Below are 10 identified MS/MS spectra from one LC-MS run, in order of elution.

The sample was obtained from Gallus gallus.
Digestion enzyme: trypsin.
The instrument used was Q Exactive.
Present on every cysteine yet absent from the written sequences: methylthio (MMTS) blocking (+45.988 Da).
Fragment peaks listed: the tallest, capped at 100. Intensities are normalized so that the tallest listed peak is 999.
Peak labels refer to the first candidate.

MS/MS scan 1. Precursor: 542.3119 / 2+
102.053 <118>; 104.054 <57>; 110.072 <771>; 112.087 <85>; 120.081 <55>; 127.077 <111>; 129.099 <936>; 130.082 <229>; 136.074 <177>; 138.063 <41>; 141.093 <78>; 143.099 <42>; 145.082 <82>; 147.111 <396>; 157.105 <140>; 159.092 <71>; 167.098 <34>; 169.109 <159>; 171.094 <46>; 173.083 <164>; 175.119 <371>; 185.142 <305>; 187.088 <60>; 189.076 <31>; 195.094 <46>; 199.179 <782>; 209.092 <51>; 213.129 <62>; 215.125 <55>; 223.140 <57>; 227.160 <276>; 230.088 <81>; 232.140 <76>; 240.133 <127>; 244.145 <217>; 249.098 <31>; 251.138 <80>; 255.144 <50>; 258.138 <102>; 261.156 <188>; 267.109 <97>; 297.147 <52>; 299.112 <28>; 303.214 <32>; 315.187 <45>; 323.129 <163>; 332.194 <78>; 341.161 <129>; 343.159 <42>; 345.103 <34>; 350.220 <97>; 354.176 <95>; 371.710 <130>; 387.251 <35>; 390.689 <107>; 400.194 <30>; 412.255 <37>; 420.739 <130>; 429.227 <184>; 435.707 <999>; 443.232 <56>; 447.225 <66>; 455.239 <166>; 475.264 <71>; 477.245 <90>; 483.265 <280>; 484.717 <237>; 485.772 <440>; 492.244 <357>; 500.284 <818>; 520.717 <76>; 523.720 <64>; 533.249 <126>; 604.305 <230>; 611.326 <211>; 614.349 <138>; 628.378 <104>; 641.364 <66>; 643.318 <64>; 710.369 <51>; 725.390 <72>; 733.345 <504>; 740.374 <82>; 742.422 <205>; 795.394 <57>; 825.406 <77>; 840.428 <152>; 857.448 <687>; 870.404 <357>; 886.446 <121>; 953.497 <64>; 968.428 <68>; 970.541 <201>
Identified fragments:
  147.111 y1
  199.179 a2
  240.133 internal-PAA
  261.156 y2
  332.194 y3
  343.159 internal-LDN
  354.176 internal-PAAN
  371.710 y7²⁺
  429.227 y8²⁺
  485.772 y9²⁺
  500.284 y5
  628.378 y6
  725.390 y7-NH3
  742.422 y7
  840.428 y8-NH3
  857.448 y8
  953.497 y9-NH3
  970.541 y9
Ranking:
- ILDNKPAANK (99%)

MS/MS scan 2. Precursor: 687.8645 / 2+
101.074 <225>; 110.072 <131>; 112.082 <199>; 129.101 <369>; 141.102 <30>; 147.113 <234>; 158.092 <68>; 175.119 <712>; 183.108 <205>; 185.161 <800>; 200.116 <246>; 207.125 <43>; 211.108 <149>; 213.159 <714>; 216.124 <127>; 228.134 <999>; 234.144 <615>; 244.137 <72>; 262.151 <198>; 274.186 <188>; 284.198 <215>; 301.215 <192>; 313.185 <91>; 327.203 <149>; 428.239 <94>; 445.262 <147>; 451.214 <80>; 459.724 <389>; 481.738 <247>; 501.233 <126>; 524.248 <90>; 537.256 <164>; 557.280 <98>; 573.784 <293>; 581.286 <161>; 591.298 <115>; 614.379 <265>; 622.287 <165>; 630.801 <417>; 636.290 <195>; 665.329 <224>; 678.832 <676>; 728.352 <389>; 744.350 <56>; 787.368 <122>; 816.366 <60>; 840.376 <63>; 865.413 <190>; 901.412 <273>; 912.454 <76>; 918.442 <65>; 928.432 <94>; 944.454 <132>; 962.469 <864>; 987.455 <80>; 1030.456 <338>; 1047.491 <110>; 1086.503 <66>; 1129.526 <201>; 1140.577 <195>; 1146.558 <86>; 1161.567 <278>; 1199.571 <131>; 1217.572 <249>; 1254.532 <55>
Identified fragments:
  110.072 imm. H
  129.101 y1-H2O
  147.113 y1
  185.161 a2
  213.159 b2
  234.144 y2
  284.198 b3
  313.185 internal-LAQ
  481.738 y8²⁺
  537.256 y9-NH3²⁺
  581.286 y10²⁺
  591.298 y5
  728.352 y6
  865.413 y7
  944.454 y8-H2O
  962.469 y8
  1140.577 b10
  1161.567 y10
Ranking:
- VLAQPHHELDSK isolated at M+1 (99%)

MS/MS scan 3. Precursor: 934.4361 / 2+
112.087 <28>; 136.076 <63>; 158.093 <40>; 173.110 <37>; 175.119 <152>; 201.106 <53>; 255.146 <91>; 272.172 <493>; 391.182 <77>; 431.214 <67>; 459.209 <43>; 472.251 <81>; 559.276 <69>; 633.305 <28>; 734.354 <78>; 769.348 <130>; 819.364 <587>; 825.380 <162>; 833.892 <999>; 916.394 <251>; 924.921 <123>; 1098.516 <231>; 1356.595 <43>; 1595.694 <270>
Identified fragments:
  112.087 imm. R-NH3
  158.093 y1-NH3
  175.119 y1
  255.146 y2-NH3
  272.172 y2
  472.251 y4
  769.348 b7
  825.380 y17-NH3²⁺
  833.892 y17²⁺
  924.921 precursor-H2O²⁺
  1098.516 y12
  1356.595 y14
  1595.694 b17
Ranking:
- AEPGREEPGSAAGGEAEPR isolated at M+1 (90%)

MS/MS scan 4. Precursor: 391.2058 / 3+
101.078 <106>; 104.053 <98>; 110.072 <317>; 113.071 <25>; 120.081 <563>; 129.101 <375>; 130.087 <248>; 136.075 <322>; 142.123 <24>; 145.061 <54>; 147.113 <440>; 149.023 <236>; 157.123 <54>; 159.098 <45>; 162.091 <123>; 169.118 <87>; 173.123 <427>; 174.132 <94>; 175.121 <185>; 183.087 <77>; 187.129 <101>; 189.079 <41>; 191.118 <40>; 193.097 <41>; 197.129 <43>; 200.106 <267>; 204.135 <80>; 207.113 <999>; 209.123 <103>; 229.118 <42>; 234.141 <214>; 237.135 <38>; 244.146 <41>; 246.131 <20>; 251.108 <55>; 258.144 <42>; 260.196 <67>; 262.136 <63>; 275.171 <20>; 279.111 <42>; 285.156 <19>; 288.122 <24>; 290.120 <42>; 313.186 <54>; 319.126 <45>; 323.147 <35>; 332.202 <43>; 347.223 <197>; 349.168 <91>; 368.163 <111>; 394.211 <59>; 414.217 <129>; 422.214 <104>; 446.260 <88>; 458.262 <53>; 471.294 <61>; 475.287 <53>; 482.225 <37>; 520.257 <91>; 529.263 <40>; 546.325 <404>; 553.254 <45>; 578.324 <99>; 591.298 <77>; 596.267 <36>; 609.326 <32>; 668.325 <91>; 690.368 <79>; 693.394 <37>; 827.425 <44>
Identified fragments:
  110.072 imm. H
  129.101 y1-H2O
  130.087 y1-NH3
  147.113 y1
  197.129 b2-H2O
  349.168 y3
  414.217 y7²⁺
  520.257 y9-H2O²⁺
  529.263 y9²⁺
  591.298 y5
  690.368 y6
  827.425 y7
Ranking:
- LTEHVELSDK isolated at M+1 (99%)

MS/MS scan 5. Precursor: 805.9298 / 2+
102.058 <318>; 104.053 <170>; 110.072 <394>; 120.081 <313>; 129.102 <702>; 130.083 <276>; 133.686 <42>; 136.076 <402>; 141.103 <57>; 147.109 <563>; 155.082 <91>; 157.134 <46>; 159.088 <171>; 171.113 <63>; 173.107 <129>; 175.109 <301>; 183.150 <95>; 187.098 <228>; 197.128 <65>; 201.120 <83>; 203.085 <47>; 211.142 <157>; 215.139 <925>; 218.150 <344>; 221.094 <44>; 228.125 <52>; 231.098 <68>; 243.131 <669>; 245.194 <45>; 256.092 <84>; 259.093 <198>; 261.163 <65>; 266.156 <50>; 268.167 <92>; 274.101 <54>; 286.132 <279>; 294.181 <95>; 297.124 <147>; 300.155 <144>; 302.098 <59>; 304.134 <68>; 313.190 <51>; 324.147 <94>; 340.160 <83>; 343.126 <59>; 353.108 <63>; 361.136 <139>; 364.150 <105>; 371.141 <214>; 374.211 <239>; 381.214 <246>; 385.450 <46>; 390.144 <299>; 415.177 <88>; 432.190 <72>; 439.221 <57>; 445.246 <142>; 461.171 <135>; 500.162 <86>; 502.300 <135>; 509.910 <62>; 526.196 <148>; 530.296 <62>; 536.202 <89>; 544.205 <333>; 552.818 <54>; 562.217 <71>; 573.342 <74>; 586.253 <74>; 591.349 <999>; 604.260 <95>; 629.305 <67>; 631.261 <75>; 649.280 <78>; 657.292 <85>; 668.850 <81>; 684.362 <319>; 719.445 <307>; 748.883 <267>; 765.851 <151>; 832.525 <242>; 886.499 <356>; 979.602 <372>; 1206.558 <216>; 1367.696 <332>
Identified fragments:
  120.081 imm. F
  129.102 y1-H2O
  136.076 imm. Y
  201.120 y2-NH3
  215.139 a2
  218.150 y2
  243.131 b2
  300.155 b3
  302.098 internal-EGD
  364.150 internal-SEF
  381.214 y3
  415.177 b4
  445.246 internal-PLYA
  502.300 internal-KPLY
  591.349 y5
  631.261 b6
  684.362 y12²⁺
  719.445 y6
  748.883 y13²⁺
  832.525 y7
  979.602 y8
  1367.696 y12
Ranking:
- LEGDSEFLKPLYAK isolated at M+1 (99%)

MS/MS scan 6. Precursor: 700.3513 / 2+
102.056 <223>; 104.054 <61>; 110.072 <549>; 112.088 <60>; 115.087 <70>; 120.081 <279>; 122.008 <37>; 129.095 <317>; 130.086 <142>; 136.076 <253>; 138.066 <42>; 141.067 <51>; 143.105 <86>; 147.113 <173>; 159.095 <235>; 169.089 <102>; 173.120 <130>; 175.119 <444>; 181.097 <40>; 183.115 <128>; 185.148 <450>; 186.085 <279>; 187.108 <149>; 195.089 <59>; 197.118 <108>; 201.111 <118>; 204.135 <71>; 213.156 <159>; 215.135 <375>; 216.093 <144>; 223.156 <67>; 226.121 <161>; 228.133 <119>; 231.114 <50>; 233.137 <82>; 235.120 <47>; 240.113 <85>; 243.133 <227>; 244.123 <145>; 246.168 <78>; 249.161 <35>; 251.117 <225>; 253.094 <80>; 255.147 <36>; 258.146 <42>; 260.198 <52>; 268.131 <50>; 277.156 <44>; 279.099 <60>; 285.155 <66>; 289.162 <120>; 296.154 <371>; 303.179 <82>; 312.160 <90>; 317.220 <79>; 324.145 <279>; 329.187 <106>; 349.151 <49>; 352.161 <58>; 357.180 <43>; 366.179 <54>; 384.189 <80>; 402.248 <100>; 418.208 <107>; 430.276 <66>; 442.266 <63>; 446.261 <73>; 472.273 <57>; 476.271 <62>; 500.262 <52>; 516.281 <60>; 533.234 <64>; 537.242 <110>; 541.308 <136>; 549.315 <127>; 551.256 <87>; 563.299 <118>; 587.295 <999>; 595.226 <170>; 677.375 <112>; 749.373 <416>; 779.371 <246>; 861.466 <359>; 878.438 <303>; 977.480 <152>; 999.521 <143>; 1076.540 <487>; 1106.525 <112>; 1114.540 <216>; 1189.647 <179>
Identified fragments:
  110.072 imm. H
  112.088 imm. R-NH3
  120.081 imm. F
  175.119 y1
  186.085 b2
  255.147 y2-NH3
  268.131 b3-NH3
  285.155 b3
  329.187 y3
  352.161 internal-VDH
  366.179 y6-H2O²⁺
  476.271 y4
  500.262 y8²⁺
  537.242 b5
  563.299 y5
  749.373 y6
  999.521 y8
  1114.540 y9
Ranking:
- NAVDHIWSFGPR isolated at M+1 (99%)

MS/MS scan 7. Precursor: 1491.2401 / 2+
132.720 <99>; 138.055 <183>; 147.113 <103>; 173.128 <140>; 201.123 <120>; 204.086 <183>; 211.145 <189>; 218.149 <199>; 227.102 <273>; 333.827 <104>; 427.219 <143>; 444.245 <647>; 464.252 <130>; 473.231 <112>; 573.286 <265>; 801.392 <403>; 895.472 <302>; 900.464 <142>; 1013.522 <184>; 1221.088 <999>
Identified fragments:
  147.113 y1
  173.128 a2
  201.123 b2
  211.145 internal-PL
  218.149 y2
  227.102 internal-EP
  427.219 b4
  444.245 y4
  573.286 y5
  801.392 y7
  900.464 y8
  1221.088 y24²⁺
Ranking:
- SLEPLPASGPDFGALGEEAELVEVEPEAK isolated at M+1 (90%)

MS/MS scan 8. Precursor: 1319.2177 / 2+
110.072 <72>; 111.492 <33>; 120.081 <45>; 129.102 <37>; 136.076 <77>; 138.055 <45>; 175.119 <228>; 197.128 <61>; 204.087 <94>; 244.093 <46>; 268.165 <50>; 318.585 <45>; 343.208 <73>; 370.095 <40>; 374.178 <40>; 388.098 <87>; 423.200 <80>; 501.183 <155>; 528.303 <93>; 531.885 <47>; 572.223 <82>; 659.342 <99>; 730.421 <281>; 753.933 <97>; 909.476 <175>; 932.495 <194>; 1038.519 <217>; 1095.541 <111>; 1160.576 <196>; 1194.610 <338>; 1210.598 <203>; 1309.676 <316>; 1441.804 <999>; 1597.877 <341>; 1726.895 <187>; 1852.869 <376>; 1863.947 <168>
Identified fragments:
  110.072 imm. H
  175.119 y1
  197.128 b2-H2O
  268.165 b3-H2O
  423.200 internal-HEGV
  528.303 b5
  659.342 b6
  730.421 y8
  909.476 b8
  932.495 y19²⁺
  1038.519 b9
  1095.541 b10
  1194.610 b11
  1309.676 precursor-NH3²⁺
  1441.804 y15
  1597.877 y17
  1726.895 y18
  1863.947 y19
Ranking:
- LTALEMLHEGVPTTLIADSAAAAAIR isolated at M+2 (90%)

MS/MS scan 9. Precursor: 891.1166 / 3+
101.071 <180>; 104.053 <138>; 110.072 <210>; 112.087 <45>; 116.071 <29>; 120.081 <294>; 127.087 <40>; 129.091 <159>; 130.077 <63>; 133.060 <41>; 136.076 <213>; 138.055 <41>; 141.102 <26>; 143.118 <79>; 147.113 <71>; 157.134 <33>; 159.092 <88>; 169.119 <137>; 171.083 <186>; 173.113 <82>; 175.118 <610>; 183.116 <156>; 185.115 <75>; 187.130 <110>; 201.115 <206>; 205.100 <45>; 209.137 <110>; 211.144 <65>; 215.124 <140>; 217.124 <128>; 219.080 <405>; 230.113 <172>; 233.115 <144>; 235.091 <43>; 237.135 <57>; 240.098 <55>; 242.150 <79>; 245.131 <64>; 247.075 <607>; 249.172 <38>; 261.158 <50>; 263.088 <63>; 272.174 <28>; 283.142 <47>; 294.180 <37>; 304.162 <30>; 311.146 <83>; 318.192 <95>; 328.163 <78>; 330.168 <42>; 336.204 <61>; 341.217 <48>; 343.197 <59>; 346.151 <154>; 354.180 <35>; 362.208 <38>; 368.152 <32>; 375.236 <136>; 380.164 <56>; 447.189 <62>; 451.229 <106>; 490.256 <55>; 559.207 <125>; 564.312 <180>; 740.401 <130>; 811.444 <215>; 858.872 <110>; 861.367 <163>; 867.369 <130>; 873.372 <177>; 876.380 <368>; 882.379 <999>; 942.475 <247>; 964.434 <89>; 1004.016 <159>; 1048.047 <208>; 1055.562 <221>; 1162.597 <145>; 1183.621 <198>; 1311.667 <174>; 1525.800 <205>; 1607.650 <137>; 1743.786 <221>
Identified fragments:
  101.071 imm. Q
  104.053 imm. M
  110.072 imm. H
  112.087 imm. R-NH3
  175.118 y1
  219.080 a2
  247.075 b2
  343.197 internal-TLQ
  375.236 y3
  447.189 b4
  490.256 y4
  740.401 y6
  811.444 y7
  942.475 y8
  1004.016 y17-NH3²⁺
  1048.047 y18²⁺
  1055.562 y9
  1162.597 y20²⁺
  1183.621 y10
  1311.667 y11
  1525.800 y13
Ranking:
- DMVTQAQQEITLQQIMAHLDSIR isolated at M+2 (98%)

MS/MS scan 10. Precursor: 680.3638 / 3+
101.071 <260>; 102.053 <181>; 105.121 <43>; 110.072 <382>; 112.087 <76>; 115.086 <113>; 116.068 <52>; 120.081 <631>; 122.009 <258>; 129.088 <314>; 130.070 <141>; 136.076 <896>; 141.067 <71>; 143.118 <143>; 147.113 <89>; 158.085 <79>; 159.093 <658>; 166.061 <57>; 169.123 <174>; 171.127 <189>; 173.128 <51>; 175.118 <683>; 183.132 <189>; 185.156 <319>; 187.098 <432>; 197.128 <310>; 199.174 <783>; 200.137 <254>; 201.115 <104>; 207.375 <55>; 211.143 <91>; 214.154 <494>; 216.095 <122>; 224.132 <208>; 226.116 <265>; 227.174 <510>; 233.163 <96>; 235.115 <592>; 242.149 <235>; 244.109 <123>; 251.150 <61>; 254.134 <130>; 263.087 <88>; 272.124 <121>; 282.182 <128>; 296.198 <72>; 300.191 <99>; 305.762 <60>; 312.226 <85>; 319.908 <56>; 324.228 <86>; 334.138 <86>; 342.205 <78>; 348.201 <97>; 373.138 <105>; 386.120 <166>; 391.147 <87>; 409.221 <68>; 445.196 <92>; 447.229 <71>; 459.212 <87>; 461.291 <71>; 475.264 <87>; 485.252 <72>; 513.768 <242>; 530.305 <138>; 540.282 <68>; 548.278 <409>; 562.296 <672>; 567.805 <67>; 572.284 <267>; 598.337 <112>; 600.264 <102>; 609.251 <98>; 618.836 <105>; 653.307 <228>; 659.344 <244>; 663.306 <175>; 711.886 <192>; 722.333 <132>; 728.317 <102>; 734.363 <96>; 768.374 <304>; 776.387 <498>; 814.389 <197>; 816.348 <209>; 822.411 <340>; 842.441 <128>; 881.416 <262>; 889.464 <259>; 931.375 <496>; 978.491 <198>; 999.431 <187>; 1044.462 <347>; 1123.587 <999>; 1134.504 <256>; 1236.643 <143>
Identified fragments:
  101.071 a1
  110.072 imm. H
  112.087 imm. R-NH3
  175.118 y1
  214.154 a2
  216.095 internal-GAS
  242.149 b2
  282.182 internal-ISV-H2O
  300.191 internal-ISV
  348.201 internal-LPH
  373.138 b3-H2O
  391.147 b3
  447.229 y5
  513.768 y10²⁺
  548.278 y6
  562.296 y11²⁺
  618.836 y12²⁺
  663.306 y7
  711.886 y14²⁺
  776.387 y8
  889.464 y9
  1123.587 y11
Ranking:
- QLCIISVLPHILDTGASGR (99%)